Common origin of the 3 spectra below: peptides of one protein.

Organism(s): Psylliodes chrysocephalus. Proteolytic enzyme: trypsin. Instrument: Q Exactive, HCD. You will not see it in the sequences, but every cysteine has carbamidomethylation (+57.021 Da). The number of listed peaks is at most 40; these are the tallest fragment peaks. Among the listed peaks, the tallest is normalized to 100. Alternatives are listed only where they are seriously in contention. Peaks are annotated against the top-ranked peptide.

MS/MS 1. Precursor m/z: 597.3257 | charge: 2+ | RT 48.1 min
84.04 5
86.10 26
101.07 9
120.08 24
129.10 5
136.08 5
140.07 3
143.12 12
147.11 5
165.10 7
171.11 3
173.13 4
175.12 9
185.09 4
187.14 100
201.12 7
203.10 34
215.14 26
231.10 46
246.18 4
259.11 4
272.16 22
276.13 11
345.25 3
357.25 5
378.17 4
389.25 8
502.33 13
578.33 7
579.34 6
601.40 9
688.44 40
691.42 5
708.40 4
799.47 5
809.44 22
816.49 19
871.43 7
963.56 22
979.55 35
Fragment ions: y1 = 175.12, y3 = 389.25, y4 = 502.33, y5 = 601.40, y6 = 688.44, y7 = 816.49, y8 = 963.56, b2 = 231.10, b3 = 378.17, y7-NH3 = 799.47, a2 = 203.10, int FQ = 276.13, immonium E-H2O = 84.04, immonium L/I = 86.10, immonium Q = 101.07, immonium F = 120.08
What it could be:
  TEFQSVLTLR (confidence 90%)
Probably co-isolated: TLGITESFVVK, 2+, precursor 597.34. Ions: y1 = 147.11, b2 = 215.14, y2 = 246.18, b3 = 272.16, y3 = 345.25, y6 = 708.40, y7 = 809.44, y9 = 979.55

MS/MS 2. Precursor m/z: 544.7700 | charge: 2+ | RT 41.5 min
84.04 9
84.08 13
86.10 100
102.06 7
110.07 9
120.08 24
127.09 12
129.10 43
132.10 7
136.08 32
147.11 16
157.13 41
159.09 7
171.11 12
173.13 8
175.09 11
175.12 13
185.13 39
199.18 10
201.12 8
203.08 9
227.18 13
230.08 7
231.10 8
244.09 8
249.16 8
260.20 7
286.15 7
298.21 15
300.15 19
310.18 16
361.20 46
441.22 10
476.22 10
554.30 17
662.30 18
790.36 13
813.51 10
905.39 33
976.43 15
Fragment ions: y1 = 147.11, y2 = 310.18, y3 = 441.22, y4 = 554.30, y1-H2O = 129.10, a1 = 102.06, a2 = 231.10, immonium E-H2O = 84.04, immonium K-NH3 = 84.08, immonium L/I = 86.10, immonium Y = 136.08
What it could be:
  EEYILMYK (confidence 98%)

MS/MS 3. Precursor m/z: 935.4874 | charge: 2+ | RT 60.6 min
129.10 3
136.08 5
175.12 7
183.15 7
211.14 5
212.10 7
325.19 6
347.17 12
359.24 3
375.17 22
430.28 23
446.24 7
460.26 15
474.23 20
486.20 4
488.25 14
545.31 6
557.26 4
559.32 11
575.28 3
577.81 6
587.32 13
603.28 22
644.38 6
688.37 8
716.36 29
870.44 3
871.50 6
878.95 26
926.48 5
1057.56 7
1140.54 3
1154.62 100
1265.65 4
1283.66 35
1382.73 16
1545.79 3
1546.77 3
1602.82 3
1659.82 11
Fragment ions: y1 = 175.12, y3 = 359.24, y4 = 430.28, y5 = 545.31, y6 = 644.38, y8 = 871.50, y10 = 1057.56, y11 = 1154.62, y11++ = 577.81, y12 = 1283.66, y13 = 1382.73, y14 = 1545.79, y15 = 1602.82, y16 = 1659.82, y17++ = 878.95, b2 = 211.14, b4 = 325.19, b5 = 488.25, b6 = 587.32, b7 = 716.36, b9 = 870.44, y12-H2O = 1265.65, a2 = 183.15, a5 = 460.26, a6 = 559.32, a7 = 688.37, parent-H2O++ = 926.48, int PGG = 212.10, int PGGY = 375.17, int PGGYV = 474.23, int PGGYVE = 603.28, immonium Y = 136.08
What it could be:
  LPGGYVEPGENIVDAAIR (confidence 99%)

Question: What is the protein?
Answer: Nudix hydrolase domain-containing protein (PSYICH_LOCUS1522, A0A9P0G7D2).

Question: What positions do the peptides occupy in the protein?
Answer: EEYILMYK (81-88), LPGGYVEPGENIVDAAIR (136-153), TEFQSVLTLR (163-172).

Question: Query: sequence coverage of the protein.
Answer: The peptides include 36 of the 277 residues of the protein (13%).